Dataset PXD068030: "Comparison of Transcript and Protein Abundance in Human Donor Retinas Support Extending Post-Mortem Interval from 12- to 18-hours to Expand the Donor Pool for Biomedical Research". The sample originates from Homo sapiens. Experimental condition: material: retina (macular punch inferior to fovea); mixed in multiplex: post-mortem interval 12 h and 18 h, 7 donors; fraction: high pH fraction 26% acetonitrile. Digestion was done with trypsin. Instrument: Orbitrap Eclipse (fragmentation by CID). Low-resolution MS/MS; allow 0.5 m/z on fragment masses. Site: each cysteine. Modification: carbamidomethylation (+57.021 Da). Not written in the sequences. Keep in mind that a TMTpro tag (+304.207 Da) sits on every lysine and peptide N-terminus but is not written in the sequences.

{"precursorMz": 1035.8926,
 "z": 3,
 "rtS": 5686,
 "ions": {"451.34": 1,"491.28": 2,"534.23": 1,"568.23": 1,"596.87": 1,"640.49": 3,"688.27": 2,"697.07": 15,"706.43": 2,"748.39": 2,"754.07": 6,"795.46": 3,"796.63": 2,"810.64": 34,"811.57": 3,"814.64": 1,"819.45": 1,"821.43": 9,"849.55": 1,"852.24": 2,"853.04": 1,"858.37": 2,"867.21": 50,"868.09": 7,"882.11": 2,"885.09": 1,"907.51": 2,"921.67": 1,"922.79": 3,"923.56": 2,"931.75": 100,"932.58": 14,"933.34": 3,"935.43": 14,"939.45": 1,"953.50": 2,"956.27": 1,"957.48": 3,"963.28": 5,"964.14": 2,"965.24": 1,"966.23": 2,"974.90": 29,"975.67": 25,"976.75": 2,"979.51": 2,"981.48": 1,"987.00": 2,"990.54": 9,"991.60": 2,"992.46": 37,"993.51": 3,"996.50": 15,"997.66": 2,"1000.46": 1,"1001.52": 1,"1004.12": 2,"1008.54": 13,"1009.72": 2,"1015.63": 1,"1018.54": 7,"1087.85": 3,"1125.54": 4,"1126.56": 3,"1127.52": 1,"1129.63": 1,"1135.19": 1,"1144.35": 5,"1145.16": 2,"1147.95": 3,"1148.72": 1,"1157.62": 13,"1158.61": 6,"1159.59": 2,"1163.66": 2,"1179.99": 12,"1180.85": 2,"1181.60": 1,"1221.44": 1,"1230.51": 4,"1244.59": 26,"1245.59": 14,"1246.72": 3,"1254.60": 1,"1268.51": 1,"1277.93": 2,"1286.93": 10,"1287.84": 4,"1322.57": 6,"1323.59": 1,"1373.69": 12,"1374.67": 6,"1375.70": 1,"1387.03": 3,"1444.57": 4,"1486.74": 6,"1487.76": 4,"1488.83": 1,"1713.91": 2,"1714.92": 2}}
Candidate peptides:
1. RLSNVSSSGSINLLESPQLATLAEDVT (99%)
Mods: only the fixed ones
Chemical formula: C126[13C]7H226N34[15N]2O48
Precursor mass error: +1.1 ppm
Intensity explained: 56%
Bond coverage: 13 of 26
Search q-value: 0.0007
From protein: Microtubule-associated protein 2 (MAP2, P11137)
Location: 1793-1819
Species: Homo sapiens
Measured neutral mass: 3104.656 Da
Specificity: one end was not made by the enzyme
Residues the ladder does not order: R1-S10, P17-Q18, T21-L22, A23-E24, V26-T27
Peak assignments: b10^2 640.49, b11^2 697.07, b12^2 754.07, b13^2 810.64, b14^2 867.21, b15^2 931.75, b16-18^2 966.23, b16^2 974.90, b18^2 1087.85, b19^2 1144.35, y11 1157.62, y11 M+1 1158.61, b20^2 1179.99, y12 1244.59, y12 M+1 1245.59, b22^2 1286.93, y13 1373.69, y13 M+1 1374.67, b24^2 1387.03, b25^2 1444.57, y14 1486.74, y14 M+1 1487.76, y16 1713.91, y16 M+1 1714.92